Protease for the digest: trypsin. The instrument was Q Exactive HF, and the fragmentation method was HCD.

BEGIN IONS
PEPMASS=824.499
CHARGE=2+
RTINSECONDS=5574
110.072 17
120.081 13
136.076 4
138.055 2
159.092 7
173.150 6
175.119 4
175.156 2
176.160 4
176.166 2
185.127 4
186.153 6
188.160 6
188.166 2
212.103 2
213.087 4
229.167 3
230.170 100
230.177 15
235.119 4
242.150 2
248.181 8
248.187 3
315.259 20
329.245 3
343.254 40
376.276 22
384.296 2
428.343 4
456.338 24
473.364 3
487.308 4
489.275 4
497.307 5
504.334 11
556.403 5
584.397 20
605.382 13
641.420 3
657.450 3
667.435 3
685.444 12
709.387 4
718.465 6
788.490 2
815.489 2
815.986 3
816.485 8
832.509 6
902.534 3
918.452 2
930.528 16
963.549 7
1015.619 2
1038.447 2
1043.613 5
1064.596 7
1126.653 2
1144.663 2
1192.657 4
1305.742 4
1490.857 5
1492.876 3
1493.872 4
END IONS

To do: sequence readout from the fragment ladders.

The precursor ion at m/z 824.499 carries charge 2+, so its neutral mass is 1646.983 Da.

Take water plus a proton (19.018) as the start and read the y series from the C-terminus:
y1 376.276: +357.258 = K(+229.16)
y2 504.334: +128.058 = Q
y3 605.382: +101.048 = T
y4 718.465: +113.083 = L/I
y5 832.509: +114.044 = N
y6 963.549: +131.040 = M
y7 1064.596: +101.047 = T
y8 1192.657: +128.061 = Q
y9 1305.742: +113.085 = L/I
Between the last y ion and the whole peptide (MH+): 342.25 = L/I with the terminal +229.16

b ladder, read from the N-terminal end, beginning with a proton (1.007):
b1 343.254: +342.247 = L/I with the terminal +229.16
b2 456.338: +113.084 = L/I
b3 584.397: +128.059 = Q
b4 685.444: +101.047 = T
b5 816.485: +131.041 = M
b6 930.528: +114.043 = N
b7 1043.613: +113.085 = L/I
b8 1144.663: +101.050 = T
Between the last b ion and the whole peptide (MH+ - H2O): 485.32 = a gap that could be K(+229.16) + Q

This spectrum was matched to (+229.16)-LLQTMNLTQK(+229.16), which has a computed mass of 1646.980 Da. Telling L from I takes more than these masses.

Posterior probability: 99%
Annotated peaks:
  376.276 y1
  504.334 y2
  605.382 y3
  718.465 y4
  832.509 y5
  963.549 y6
  1064.596 y7
  1192.657 y8
  1305.742 y9
  343.254 b1
  456.338 b2
  584.397 b3
  685.444 b4
  816.485 b5
  930.528 b6
  1043.613 b7
  1144.663 b8
  487.308 y2-17
  667.435 b4-18
  1126.653 b8-18
  315.259 a1
  428.343 a2
  556.403 a3
  657.450 a4
  788.490 a5
  902.534 a6
  1015.619 a7
  815.489 precursor-18^2
  815.986 precursor-17^2
  242.150 int. LQ
  230.170 cleaved tag